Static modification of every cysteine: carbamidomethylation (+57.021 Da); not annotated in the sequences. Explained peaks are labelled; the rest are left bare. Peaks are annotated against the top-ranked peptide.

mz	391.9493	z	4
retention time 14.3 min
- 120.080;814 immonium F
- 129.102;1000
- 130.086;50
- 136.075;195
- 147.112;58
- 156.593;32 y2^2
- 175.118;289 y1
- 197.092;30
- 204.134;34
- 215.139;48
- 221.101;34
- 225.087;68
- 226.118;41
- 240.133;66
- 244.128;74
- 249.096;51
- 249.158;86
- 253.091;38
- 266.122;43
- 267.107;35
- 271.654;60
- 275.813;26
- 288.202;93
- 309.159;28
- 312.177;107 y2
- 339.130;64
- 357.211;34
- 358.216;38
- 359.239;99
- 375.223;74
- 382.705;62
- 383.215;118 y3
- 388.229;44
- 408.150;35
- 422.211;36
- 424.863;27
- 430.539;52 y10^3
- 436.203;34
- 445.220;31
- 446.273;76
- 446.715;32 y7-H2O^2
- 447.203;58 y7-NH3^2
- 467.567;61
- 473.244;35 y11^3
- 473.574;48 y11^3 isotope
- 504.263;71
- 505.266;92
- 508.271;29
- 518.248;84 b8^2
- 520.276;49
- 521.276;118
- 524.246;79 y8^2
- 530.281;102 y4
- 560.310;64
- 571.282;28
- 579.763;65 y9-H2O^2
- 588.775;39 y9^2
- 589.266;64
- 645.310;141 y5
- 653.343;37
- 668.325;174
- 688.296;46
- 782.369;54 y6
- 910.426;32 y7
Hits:
1) FKIEHQHDFAHR (confidence 99%)
Modified residues: none | Elemental formula: C71H101N23O18 | Calculated monoisotopic mass: 1563.7695 Da | Explained intensity: 37% | Species: Caenorhabditis elegans | Neutral mass: 1563.768 Da

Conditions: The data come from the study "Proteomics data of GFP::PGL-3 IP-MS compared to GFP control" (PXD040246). Sample: Caenorhabditis elegans. Conditions of this sample: material: embryos; treatment: heat stress (26 °C); extract: GFP-Trap immunoprecipitation. The proteins had been digested by trypsin. MS instrument: Orbitrap Exploris 480 | fragmentation: HCD.